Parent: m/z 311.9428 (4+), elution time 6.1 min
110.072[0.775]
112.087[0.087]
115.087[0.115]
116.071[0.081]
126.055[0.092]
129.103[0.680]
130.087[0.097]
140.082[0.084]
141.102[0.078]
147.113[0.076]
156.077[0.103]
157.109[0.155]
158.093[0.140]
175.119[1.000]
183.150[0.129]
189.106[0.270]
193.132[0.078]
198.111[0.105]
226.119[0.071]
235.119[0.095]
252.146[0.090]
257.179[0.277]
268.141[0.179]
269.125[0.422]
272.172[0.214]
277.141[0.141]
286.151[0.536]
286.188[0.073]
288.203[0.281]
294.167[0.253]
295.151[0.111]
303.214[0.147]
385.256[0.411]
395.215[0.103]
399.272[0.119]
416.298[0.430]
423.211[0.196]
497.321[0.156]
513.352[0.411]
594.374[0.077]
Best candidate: KPAEKPPPKPR
Reliability: fairly confident, 90%
Modifications: none | Calculated monoisotopic mass: 1243.7401 Da | Matched intensity: 20% | Taxon: Mus musculus
Labelled peaks:
m/z 112.087: imm. R-NH3
m/z 157.109: y1-H2O
m/z 158.093: y1-NH3
m/z 175.119: y1
m/z 272.172: y2
m/z 497.321: y4
m/z 594.374: y5

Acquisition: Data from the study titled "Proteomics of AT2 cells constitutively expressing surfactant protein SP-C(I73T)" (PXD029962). The sample was taken from Mus musculus. Experimental condition: strain: C57BL/6J; material: isolated lung alveolar type 2 cells; genotype: Sftpc I73T knock-in (I73T/CreERT). Digestion: trypsin. MS/MS on Q Exactive HF, fragmentation by HCD.